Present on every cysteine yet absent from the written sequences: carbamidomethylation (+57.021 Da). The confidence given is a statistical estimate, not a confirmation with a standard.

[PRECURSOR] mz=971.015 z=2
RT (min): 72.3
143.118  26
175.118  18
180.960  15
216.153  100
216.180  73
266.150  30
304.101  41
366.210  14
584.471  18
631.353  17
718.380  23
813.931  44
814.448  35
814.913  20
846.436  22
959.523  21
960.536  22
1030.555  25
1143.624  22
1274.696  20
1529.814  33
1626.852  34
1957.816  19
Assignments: a2+ (143.118), y1+ (175.118), PPA internal (266.150), y5+ (631.353), y6+ (718.380), y15++ (813.931), y7+ (846.436), y8+ (959.523), y9+ (1030.555), y11+ (1274.696), y14+ (1529.814), y15+ (1626.852)
Potential peptides:
* GLGSPPASMLALQSNITQR, 0.99
Elemental formula: C82H141N25O27S | Calculated mass: 1940.0149 Da | Explained intensity: 45% | Cleavages seen: 9 of 18 | From protein: Treacle ribosome biosis factor 1 (TCOF1, E1BHU1) | Position in protein: 1252-1270 | Taxon: Bos taurus

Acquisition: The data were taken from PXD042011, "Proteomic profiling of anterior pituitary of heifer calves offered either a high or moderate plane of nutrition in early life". Organism of origin: Bos taurus. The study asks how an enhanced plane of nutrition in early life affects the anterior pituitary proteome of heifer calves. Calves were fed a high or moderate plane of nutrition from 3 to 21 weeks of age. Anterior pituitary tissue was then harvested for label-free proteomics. Recorded for this sample: material: anterior pituitary; time: 21 weeks of age. The protein sample was treated with trypsin for digestion. The spectra come from Q Exactive HF, and fragmentation was by HCD.